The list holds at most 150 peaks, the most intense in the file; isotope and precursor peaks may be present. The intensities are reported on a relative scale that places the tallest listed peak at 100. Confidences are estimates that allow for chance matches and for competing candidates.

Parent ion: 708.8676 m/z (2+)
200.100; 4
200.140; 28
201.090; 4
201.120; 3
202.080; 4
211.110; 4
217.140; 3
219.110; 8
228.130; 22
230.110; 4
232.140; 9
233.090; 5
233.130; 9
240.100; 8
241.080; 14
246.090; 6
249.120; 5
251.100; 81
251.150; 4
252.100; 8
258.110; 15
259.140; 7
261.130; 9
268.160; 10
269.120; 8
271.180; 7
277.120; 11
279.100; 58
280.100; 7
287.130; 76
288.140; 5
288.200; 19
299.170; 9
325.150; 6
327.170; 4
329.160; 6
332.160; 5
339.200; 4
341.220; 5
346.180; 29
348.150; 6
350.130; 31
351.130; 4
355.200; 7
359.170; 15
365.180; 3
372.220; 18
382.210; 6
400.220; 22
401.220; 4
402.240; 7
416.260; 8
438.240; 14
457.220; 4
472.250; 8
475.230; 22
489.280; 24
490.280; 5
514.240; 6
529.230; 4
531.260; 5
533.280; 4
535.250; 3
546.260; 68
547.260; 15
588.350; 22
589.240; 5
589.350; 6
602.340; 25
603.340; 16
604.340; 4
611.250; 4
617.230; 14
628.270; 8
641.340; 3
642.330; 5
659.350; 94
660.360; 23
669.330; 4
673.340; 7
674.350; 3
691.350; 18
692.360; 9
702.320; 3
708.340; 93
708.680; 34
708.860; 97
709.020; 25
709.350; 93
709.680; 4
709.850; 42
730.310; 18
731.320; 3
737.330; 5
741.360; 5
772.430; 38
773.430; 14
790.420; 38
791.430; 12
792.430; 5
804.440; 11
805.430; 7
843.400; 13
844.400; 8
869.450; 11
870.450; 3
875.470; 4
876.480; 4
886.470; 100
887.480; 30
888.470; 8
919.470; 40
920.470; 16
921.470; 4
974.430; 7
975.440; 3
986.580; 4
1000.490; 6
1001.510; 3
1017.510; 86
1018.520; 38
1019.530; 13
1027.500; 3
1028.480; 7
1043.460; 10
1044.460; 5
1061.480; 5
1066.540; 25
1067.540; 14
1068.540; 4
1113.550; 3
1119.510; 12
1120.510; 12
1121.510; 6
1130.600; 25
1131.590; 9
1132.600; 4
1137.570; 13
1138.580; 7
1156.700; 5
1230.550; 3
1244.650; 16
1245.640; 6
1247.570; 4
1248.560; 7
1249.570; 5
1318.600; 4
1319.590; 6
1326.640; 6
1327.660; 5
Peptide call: TANLMNLLAENGR, probability 0.99
Modifications: none
Formula: C58H101N19O20S
Theoretical neutral mass: 1415.7191 Da
Precursor mass error: +1.1 ppm
Matched intensity: 35%
Order not fixed by the main ion series: T1-A2, G12-R13
Marked peaks: 886.470 -> y8, 659.350 -> y6, 1017.510 -> y9, 287.130 -> b3, 546.260 -> y5, 772.430 -> y7, 1018.520 -> y9 isotope, 887.480 -> y8 isotope, 346.180 -> y3, 1130.600 -> y10, 400.220 -> b4, 475.230 -> y4, 1244.650 -> y11, 547.260 -> y5 isotope, 773.430 -> y7 isotope, 1019.530 -> y9 2nd isotope, 869.450 -> y8-NH3, 299.170 -> int ANL, 232.140 -> y2, 628.270 -> b6-NH3, 269.120 -> b3-H2O, 259.140 -> a3, 1000.490 -> y9-NH3, 382.210 -> b4-H2O, 514.240 -> b5-NH3, 329.160 -> y3-NH3, 246.090 -> int MN, 741.360 -> b7-NH3, 642.330 -> y6-NH3, 341.220 -> int NLL, 531.260 -> b5, 529.230 -> y5-NH3, 401.220 -> b4 isotope, 457.220 -> y4-H2O, 1113.550 -> y10-NH3, 870.450 -> y8-NH3 isotope, 641.340 -> y6-H2O

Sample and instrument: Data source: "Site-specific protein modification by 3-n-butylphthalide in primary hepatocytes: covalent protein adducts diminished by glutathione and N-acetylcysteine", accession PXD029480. Organism(s): Rattus norvegicus. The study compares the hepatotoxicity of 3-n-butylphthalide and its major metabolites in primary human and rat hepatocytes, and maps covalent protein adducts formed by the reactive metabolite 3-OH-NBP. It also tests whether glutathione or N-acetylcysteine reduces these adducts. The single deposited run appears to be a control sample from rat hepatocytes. The proteins had been digested by trypsin. What were the spectra measured on? Q Exactive HF-X.